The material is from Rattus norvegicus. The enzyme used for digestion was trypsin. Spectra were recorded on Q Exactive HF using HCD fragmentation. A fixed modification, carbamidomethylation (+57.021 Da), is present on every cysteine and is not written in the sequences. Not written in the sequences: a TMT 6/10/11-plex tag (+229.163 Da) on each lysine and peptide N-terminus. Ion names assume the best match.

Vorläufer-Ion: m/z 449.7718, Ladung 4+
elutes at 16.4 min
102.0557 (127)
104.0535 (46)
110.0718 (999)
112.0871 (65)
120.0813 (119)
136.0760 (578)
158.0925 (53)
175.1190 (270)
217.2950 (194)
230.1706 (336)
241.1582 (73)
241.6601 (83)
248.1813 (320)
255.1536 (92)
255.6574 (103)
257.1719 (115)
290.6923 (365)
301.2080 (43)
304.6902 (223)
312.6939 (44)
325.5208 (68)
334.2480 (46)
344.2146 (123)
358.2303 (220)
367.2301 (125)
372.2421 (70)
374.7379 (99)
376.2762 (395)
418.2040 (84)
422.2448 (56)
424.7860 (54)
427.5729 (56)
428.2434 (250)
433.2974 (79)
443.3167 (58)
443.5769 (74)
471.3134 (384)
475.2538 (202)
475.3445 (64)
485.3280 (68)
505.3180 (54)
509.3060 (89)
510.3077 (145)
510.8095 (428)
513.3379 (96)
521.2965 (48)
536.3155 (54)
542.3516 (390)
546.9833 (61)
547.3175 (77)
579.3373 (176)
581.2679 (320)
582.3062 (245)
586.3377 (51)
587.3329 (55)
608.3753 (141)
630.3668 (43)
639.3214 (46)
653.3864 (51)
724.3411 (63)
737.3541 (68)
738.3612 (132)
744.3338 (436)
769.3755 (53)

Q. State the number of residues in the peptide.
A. Number of residues: 11.

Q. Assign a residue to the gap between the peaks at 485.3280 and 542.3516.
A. Subtraction gives 57.0236, which matches the residue mass of glycine (G) (57.0215).

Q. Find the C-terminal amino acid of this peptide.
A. K, that is, lysine.

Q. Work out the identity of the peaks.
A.
376.2762: y1 +K
424.7860: y3(2+) +KD
510.8095: y5(2+) +GD
579.3373: y6(2+) +H
485.3280: b3 +VVG
542.3516: b4 +G
653.3864: b9(2+)
110.0718: H immonium
230.1706: tag ion

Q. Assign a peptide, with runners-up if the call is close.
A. VVGGPHGDKDK
Conf.: 99%

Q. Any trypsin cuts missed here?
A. 1 found, after K9.